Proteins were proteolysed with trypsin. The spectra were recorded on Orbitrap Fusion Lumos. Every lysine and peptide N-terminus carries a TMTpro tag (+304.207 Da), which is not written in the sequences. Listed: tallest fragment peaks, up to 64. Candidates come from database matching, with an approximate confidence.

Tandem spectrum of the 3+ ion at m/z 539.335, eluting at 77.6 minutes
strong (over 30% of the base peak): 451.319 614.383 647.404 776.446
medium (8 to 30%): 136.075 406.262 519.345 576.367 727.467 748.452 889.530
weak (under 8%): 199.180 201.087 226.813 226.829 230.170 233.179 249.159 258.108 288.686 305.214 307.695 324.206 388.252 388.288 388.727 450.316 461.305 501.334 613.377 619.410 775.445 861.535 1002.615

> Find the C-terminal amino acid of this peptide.
K (lysine).

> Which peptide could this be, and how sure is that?
TLGAELLYK
Match probability: 99%

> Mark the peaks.
b5+ at 776.45, y2+ at 614.38, y1+ at 451.32, b4+ at 647.40, b3+ at 576.37, b6+ at 889.53, y3+ at 727.47, immonium Y at 136.08, a5+ at 748.45, b2+ at 519.35, b1+ at 406.26, a4+ at 619.41, intact tag at 305.21, a6+ at 861.54, internal AE at 201.09, y2++ at 307.70, b7+ at 1002.62, internal GAE at 258.11, b2-H2O+ at 501.33